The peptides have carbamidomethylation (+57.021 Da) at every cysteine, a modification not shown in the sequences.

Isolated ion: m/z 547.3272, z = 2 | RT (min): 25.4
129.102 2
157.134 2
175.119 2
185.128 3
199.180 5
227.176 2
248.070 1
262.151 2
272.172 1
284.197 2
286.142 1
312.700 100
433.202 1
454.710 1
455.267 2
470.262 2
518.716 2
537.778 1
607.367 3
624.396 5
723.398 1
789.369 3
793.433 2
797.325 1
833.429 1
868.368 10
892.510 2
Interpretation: AIVADPRVPR
Assignment confidence: confident
Theoretical neutral mass: 1092.6404 Da
Error: -0.5 ppm
Backbone bonds with an ion: 5 of 9
Neutral mass: 1092.640 Da
Matched peaks:
129.102 2 ?
157.134 2 a2
175.119 2 y1
185.128 3 b2
199.180 5 ?
227.176 2 ?
248.070 1 ?
262.151 2 ?
272.172 1 y2
284.197 2 b3
286.142 1 internal VAD
312.700 100 y5++
433.202 1 ?
454.710 1 ?
455.267 2 y8++
470.262 2 b5
518.716 2 ?
537.778 1 ?
607.367 3 y5-NH3
624.396 5 y5
723.398 1 ?
789.369 3 ?
793.433 2 y7-NH3
797.325 1 ?
833.429 1 ?
868.368 10 ?
892.510 2 ?

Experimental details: Sample details: run type: standard. These are HCD spectra. The peptides are synthetic standards.